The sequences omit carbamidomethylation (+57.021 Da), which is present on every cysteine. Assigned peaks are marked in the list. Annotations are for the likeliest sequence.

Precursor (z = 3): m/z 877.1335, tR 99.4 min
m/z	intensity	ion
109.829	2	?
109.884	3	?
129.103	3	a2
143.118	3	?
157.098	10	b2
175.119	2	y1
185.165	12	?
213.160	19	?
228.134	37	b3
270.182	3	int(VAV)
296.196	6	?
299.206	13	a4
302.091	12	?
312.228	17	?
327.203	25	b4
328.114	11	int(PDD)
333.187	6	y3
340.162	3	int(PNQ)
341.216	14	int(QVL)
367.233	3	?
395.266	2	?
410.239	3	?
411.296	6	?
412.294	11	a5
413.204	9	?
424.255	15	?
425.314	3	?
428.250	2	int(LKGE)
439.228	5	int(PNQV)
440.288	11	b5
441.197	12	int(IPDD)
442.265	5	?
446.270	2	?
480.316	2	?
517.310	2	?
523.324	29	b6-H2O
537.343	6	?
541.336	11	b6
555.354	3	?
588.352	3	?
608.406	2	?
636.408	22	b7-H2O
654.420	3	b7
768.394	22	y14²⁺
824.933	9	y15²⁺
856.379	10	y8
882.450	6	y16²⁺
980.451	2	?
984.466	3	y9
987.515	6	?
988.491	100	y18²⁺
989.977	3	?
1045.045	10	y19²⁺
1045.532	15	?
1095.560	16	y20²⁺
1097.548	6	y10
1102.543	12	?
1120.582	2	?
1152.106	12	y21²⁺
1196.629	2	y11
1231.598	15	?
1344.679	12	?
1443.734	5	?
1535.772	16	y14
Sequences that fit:
1. GVAVLTIPDDIPNQVLKGEYSSSAR (99%)
Modifications: none
Calculated mass: 2628.3759 Da
Precursor mass error: +1.1 ppm
Intensity explained: 68%
Backbone bonds with an ion: 15 of 24
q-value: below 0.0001
Source protein: Pyruvate oxidase (BSQ49_00895, A0A3Q8CAW1)
Precursor neutral mass: 2628.379 Da
Residues whose order the peaks leave open: G1-V2, P8-D9, P12-Q14, G18-S22, S23-A24
Looks chimeric with: VLVVLEDGNDLAALSAR, charge 2, m/z 877.99; its peaks: 213.160 is b2 | 312.228 is b3 | 411.296 is b4 | 446.270 is y4 | 517.310 is y5 | 1102.543 is y11 | 1231.598 is y12 | 1344.679 is y13

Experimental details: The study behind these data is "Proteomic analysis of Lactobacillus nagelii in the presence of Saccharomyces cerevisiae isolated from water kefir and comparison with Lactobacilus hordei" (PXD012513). Recorded for this sample: organism: Liquorilactobacillus hordei; strain: TMW 1.1822; material: whole culture cells; treatment: none (single culture); time: 10 hour; medium: water kefir medium. The digest was prepared with trypsin. Fragment spectra were generated by HCD and measured on Q Exactive HF.